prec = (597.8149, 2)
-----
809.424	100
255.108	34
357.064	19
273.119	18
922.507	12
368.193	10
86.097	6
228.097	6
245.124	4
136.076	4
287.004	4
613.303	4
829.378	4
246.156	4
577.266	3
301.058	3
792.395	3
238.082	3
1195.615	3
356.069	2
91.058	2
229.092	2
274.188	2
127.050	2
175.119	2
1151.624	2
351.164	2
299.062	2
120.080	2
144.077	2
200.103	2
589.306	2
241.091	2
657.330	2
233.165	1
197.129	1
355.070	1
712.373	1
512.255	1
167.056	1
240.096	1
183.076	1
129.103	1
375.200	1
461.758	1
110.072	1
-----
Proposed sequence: [Carbamidomethyl]-NTIPVTHEAR
Probability correct: 0.65
Neutral mass: 1193.615 Da
Annotation: imm L/I 86.097, imm H 110.072, a1+ 144.077, y1+ 175.119, PV internal 197.129, a2+ 245.124, y2+ 246.156, b2-H2O+ 255.108, b2+ 273.119, b3-H2O+ 368.193, y3+ 375.200, y8++ 461.758, y4+ 512.255, parent-NH3++ 589.306, y5+ 613.303, y6+ 712.373, y7-NH3+ 792.395, y7+ 809.424, y8+ 922.507

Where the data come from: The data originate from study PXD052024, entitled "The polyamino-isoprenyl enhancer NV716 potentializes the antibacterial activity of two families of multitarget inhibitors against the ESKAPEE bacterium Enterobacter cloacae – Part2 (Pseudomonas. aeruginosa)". Sample: Pseudomonas aeruginosa BWHPSA046. Recorded for this sample: strain: PAO1; material: total cell lysate; extract: streptavidin enrichment of desthiobiotin-clicked proteins. Enzymatic digestion was performed using trypsin. Analysis was carried out on Q Exactive Plus. The peak lists were processed by MaxQuant, which moves fragments of known charge to their 1+ m/z.